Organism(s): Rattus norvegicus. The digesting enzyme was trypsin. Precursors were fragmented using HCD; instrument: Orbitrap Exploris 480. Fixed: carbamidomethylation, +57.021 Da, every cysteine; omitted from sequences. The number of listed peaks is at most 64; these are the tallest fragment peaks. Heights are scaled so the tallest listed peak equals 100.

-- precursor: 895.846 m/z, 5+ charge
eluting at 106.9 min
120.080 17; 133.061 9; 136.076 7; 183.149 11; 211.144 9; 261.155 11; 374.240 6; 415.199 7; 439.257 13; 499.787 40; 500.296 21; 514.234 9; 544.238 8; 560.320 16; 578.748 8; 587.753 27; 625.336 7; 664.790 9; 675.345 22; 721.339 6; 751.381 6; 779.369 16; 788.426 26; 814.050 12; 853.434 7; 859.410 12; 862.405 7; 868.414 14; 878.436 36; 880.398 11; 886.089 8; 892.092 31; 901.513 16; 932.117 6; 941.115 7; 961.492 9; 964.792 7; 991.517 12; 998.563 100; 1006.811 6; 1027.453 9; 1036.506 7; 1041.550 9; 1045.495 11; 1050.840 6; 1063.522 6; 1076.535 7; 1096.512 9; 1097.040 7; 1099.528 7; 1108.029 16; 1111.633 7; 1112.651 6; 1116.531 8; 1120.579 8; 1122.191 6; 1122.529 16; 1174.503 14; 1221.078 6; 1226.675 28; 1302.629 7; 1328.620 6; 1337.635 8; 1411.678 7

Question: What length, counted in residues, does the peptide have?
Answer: Residues: 39.

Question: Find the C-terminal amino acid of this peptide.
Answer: Lysine (K).

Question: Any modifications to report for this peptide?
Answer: Yes. On the peptide: oxidation on M9.

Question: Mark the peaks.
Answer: y2 +NK at 261.155 | y3 +L at 374.240 | y4 +W at 560.320 | y5 +D at 675.345 | y6 +L at 788.426 | y7 +L at 901.513 | y8 +P at 998.563 | y8++ at 499.787 | y9 +L at 1111.633 | y10 +D at 1226.675 | y37+++ at 1411.678 | b7 at 880.398 | b8 +F at 1027.453 | b8++ at 514.234 | b9 +M[+15.9949] at 1174.503 | b9++ at 587.753 | b11++ +PG at 664.790 | b12++ +L at 721.339 | b19++ at 1108.029 | b21+++ +PQ at 814.050 | b22+++ +Y at 868.414 | b23++ +A at 1337.635 | b23+++ at 892.092 | b24+++ +F at 941.115 | b25+++ +A at 964.792 | b28+++ +GSN at 1050.840 | b30+++ +VD at 1122.191 | b9-H2O++ at 578.748 | b23-H2O++ at 1328.620 | internal LP-CO at 183.149 | internal LP at 211.144 | internal LDW at 415.199 | internal DLPL at 439.257 | internal PLLDW at 625.336 | immonium F at 120.080 | immonium Y at 136.076 | b30+++ 13C at 1122.529

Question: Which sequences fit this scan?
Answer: ELSHHEFFM[+15.9949]PGLVDTHIHAPQYAFAGSNVDLPLLDWLNK
Posterior probability: 99%
Alternatives: none close

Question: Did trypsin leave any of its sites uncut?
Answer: None were missed.